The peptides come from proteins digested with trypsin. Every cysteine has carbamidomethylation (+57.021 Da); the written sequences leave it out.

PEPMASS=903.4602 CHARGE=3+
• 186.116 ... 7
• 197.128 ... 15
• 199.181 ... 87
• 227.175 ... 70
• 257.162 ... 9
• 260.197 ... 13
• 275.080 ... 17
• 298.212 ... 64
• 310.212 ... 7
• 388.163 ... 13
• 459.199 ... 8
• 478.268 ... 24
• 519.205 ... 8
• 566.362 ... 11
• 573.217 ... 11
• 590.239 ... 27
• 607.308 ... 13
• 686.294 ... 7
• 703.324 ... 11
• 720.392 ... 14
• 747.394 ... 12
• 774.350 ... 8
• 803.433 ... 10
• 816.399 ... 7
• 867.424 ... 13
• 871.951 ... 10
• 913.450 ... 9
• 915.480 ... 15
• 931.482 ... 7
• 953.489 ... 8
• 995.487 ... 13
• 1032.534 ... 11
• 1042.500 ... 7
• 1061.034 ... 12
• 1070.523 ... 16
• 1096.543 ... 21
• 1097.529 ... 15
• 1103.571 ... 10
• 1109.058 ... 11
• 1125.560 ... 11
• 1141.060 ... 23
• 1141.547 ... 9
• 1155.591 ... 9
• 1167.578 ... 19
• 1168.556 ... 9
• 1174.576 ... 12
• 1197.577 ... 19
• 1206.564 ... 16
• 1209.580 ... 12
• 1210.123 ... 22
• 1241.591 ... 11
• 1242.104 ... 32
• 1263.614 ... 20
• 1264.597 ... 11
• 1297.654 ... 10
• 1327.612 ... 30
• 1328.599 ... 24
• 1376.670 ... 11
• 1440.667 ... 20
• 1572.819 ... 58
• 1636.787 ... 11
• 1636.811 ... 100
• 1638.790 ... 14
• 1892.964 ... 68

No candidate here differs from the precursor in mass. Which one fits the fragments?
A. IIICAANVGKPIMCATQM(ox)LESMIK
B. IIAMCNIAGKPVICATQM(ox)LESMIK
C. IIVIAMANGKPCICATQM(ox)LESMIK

B
Matched ions (b and y): 11 for A, 17 for B and 13 for C.

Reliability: 99%
Peak labels: 1636.811 [y14] | 199.181 [a2] | 227.175 [b2] | 1892.964 [y17] | 298.212 [b3] | 1327.612 [y11] | 478.268 [y4] | 1096.543 [y9] | 1440.667 [y12] | 1167.578 [y10] | 1197.577 [y21-NH3(2+)] | 275.080 [CN internal] | 197.128 [PV internal] | 720.392 [y6] | 607.308 [y5] | 260.197 [y2] | 867.424 [y7] | 388.163 [CNI internal] | 995.487 [y8] | 703.324 [b6] | 1241.591 [y22(2+)] | 1032.534 [y9-CH4SO] | 1103.571 [y10-CH4SO] | 803.433 [y7-CH4SO] | 257.162 [AGK internal] | 459.199 [CNIA internal] | 519.205 [MCNI internal] | 816.399 [b7] | 686.294 [b6-NH3] | 310.212 [PVI internal]